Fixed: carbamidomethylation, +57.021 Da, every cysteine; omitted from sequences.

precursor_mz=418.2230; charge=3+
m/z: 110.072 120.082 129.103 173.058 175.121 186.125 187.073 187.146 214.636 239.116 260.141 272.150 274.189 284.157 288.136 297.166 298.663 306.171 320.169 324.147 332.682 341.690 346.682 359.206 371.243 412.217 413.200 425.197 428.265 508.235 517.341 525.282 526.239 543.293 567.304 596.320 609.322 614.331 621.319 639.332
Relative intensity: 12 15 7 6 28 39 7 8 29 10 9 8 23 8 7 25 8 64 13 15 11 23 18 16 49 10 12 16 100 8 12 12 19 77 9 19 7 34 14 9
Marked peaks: y1 at 175.121, y2 at 274.189, y3 at 371.243, y3^2 at 186.125, y4 at 428.265, y4^2 at 214.636, y5 at 543.293, y5^2 at 272.150, y6 at 614.331, b2 at 288.136, b3 at 425.197, b4 at 526.239, b5 at 639.332, b5^2 at 320.169, b7^2 at 413.200, y5-H2O at 525.282, y6-H2O at 596.320, y6-H2O^2 at 298.663, y10-H2O^2 at 567.304, b4-H2O at 508.235, b5-H2O at 621.319, b6-H2O^2 at 346.682, a2 at 260.141, p-H2O^3 at 412.217, int DG at 173.058, int AD at 187.073, int HT at 239.116, int WH at 324.147, imm. H at 110.072
Top candidate: TWHTLADGPVR
ID confidence: 99%
Mods: none | Explained intensity: 76% | Bond coverage: 9 of 10 | Protein match: Kelch-like protein 22 (KLHL22, Q53GT1) | Protein positions: 472-482 | Species: Homo sapiens

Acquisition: Origin (species): Homo sapiens. Fragmentation was carried out by HCD.